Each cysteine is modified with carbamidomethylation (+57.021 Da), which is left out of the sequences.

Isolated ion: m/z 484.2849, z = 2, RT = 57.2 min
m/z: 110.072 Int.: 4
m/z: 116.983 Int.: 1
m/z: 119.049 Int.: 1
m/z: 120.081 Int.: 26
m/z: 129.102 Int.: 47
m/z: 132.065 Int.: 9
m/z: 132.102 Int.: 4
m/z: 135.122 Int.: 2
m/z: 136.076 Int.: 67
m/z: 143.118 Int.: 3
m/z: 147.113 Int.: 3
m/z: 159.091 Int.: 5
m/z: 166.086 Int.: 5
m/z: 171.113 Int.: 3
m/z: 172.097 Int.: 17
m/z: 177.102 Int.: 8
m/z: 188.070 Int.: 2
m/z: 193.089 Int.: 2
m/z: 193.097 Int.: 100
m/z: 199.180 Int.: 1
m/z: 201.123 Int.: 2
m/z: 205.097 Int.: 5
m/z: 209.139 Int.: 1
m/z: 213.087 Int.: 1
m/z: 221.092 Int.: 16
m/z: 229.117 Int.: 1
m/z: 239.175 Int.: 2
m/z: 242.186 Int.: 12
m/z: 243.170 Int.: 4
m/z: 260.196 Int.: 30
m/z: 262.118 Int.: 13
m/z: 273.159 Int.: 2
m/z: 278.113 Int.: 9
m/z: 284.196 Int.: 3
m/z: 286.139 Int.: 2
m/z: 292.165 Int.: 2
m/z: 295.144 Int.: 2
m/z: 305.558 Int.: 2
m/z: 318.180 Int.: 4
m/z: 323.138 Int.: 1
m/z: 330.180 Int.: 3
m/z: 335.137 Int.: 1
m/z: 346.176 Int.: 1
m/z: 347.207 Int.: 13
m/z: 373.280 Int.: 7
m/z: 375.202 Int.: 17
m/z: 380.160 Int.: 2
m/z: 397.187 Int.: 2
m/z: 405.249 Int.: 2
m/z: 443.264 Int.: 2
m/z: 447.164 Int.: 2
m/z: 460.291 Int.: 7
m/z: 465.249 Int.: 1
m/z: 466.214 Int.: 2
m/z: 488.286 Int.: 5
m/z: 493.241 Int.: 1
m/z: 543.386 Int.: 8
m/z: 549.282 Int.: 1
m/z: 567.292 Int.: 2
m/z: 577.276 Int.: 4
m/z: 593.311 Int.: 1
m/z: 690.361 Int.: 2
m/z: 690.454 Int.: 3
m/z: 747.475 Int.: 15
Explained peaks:
- a2, 193.10
- imm. Y, 136.08
- y2, 260.20
- imm. F, 120.08
- internal-GFGL, 375.20
- b2, 221.09
- y7, 747.48
- internal-GFG, 262.12
- y2-H2O, 242.19
- b3, 278.11
- y5, 543.39
- internal-GF-CO, 177.10
- y3, 373.28
- internal-GF, 205.10
- internal-FGL, 318.18
- y2-NH3, 243.17
- b6-H2O, 577.28
- y1, 132.10
- internal-GL, 171.11
- internal-GLI, 284.20
- y6, 690.45
- internal-GL-CO, 143.12
- b7-H2O, 690.36
Ranked matches:
  GYGFGLIKL | 99%
Precursor mass error: +1.4 ppm; Bonds covered: 6 of 8; Protein: Non-selective voltage-gated ion channel VDAC1 (Vdac1, Q60932); Order not fixed by the main ion series: G1-Y2, G5-L6

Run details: The biological material was derived from Mus musculus. Sample details: treatment: pulsed SILAC heavy lysine diet. The proteins were cleaved with trypsin. Fragmentation mode: HCD.